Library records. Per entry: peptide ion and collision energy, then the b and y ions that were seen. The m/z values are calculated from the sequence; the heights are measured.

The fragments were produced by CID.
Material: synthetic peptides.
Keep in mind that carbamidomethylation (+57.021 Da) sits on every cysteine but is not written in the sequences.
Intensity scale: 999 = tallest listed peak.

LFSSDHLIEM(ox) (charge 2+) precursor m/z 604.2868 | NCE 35
261.160 140 b2
295.096 330 y2
348.192 30 b3
408.180 70 y3
457.243 20 b8++
474.211 70 y8++
521.264 60 y4
547.745 50 y9++
550.251 30 b5
658.323 20 y5
687.310 30 b6
773.350 30 y6
800.394 100 b7
860.382 60 y7
913.478 999 b8
947.414 579 y8
1042.520 480 b9
1094.482 20 y9

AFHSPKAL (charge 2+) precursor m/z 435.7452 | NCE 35
132.102 20 y1
203.139 100 y2
219.113 40 b2
270.632 20 b5++
326.692 999 y6++
331.234 40 y3
334.679 210 b6++
356.172 260 b3
370.198 350 b7++
400.227 70 y7++
428.287 100 y4
443.204 80 b4
515.319 270 y5
652.378 130 y6
668.352 110 b6
739.389 30 b7

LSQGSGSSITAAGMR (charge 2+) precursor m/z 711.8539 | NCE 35
306.159 43 y2
329.182 65 b3
363.181 261 y3
386.203 43 b4
434.218 326 y4
473.235 109 b5
475.740 43 y10++
505.255 348 y5
519.256 22 y11++
530.257 43 b6
547.767 65 y12++
606.303 847 y6
611.796 999 y13++
617.289 152 b7
655.312 326 y14++
719.387 282 y7
806.419 391 y8
817.405 217 b9
893.451 261 y9
918.453 130 b10
950.472 608 y10
989.490 43 b11
1037.504 478 y11
1060.527 152 b12
1094.526 652 y12
1222.584 22 y13
1248.589 43 b14

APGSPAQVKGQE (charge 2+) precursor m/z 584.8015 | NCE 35
169.097 20 b2
226.119 20 b3
313.151 200 b4
333.140 30 y3
410.203 30 b5
428.730 150 y8++
461.235 230 y4
472.246 40 y9++
481.241 30 b6
500.757 40 y10++
511.275 120 b11++
549.283 450 y11++
560.304 110 y5
609.299 60 b7
688.362 60 y6
708.367 150 b8
759.400 60 y7
836.462 130 b9
856.452 999 y8
893.484 30 b10
943.484 60 y9
1000.506 180 y10
1021.543 20 b11

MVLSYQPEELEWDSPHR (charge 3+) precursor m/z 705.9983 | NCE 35
231.116 50 b2
344.200 20 b3
431.232 20 b4
463.709 20 y7++
496.263 20 y4
611.290 20 y5
649.294 20 y10++
697.820 140 y11++
722.354 20 b6
761.850 70 y12++
797.369 10 y6
843.381 150 y13++
886.897 330 y14++
943.439 999 y15++
971.438 10 b16++
992.974 60 y16++

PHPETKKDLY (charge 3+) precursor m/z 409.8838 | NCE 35
182.081 220 y1
235.119 629 b2
295.165 30 y2
333.695 10 y5++
384.219 789 y6++
461.214 270 b4
467.243 30 b8++
497.266 999 y8++
523.785 280 b9++
538.287 40 y4
565.796 350 y9++
767.430 30 y6

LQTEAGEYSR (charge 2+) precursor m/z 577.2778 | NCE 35
242.150 270 b2
262.151 30 y2
343.198 60 b3
425.214 80 y3
456.707 10 y8++
472.240 50 b4
520.736 40 y9++
543.277 60 b5
554.257 30 y4
611.278 250 y5
682.315 200 y6
729.341 30 b7
811.358 170 y7
892.405 20 b8
912.406 999 y8

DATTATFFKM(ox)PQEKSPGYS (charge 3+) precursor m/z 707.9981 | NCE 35
269.113 20 y2
288.119 30 b3
389.167 20 b4
423.187 110 y4
448.211 10 y8++
460.204 80 b5
492.245 20 b9++
496.738 280 y9++
510.219 20 y5
561.251 80 b6
565.763 50 b10++
570.255 80 y10++
614.289 40 b11++
634.303 390 y11++
638.314 80 y6
678.319 90 b12++
742.840 40 b13++
767.357 90 y7
781.371 500 y13++
831.895 999 y14++
850.403 140 b15++
855.388 80 b8
867.414 390 y15++
895.416 50 y8
898.930 50 b16++
917.938 300 y16++
927.441 200 b17++
968.461 100 y17++
983.483 40 b9
992.468 250 y9
1008.972 440 b18++
1130.519 90 b10
1139.504 40 y10

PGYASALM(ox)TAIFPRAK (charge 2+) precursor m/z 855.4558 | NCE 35
318.145 54 b3
374.251 32 y3
389.182 86 b4
471.304 677 y4
476.214 64 b5
525.792 11 y9++
547.251 75 b6
618.372 999 y5
660.335 193 b7
661.368 64 y12++
696.887 86 y13++
731.456 354 y6
746.884 54 b14++
778.419 97 y14++
782.403 172 b15++
802.493 215 y7
807.371 161 b8
903.541 301 y8
908.418 64 b9
979.455 140 b10
1050.576 290 y9
1092.539 516 b11
1163.661 344 y10
1234.698 140 y11
1239.608 408 b12
1321.730 215 y12
1336.661 21 b13
1392.767 43 y13
1492.762 11 b14
1563.799 21 b15

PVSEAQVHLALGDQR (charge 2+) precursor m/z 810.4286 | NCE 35
284.160 60 b3
303.178 300 y2
413.203 130 b4
418.204 10 y3
475.226 110 y4
484.240 30 b5
568.812 20 y10++
573.319 10 b11++
588.310 140 y5
604.331 40 y11++
612.299 100 b6
659.347 340 y6
668.852 40 y12++
711.367 140 b7
712.368 260 y13++
723.373 40 b14++
761.902 100 y14++
772.431 250 y7
848.426 150 b8
909.490 579 y8
961.510 240 b9
1008.559 999 y9
1032.547 160 b10
1136.617 130 y10
1145.631 170 b11
1202.653 20 b12
1207.654 90 y11
1317.680 370 b13
1336.697 30 y12
1423.729 40 y13
1445.738 20 b14

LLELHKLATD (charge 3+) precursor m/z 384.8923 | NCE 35
134.045 20 y1
227.175 120 b2
235.092 60 y2
303.684 30 b5++
306.130 10 y3
342.687 80 y6++
356.218 40 b3
367.732 30 b6++
399.229 160 y7++
459.792 20 b8++
463.751 639 y8++
469.302 10 b4
510.316 50 b9++
520.293 999 y9++
547.309 40 y5
606.361 30 b5
684.367 30 y6
797.452 10 y7

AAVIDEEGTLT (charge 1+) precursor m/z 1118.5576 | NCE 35
599.304 31 b6
728.346 77 b7
764.331 15 y7
785.368 61 b8
877.415 31 y8
886.415 400 b9
999.499 999 b10

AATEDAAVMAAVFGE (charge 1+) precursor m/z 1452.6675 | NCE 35
488.199 10 b5
559.236 30 b6
593.293 20 y6
630.273 40 b7
724.333 60 y7
729.341 120 b8
823.402 30 y8
860.382 170 b9
931.419 340 b10
1002.456 669 b11
1101.525 999 b12
1248.593 719 b13
1305.614 330 b14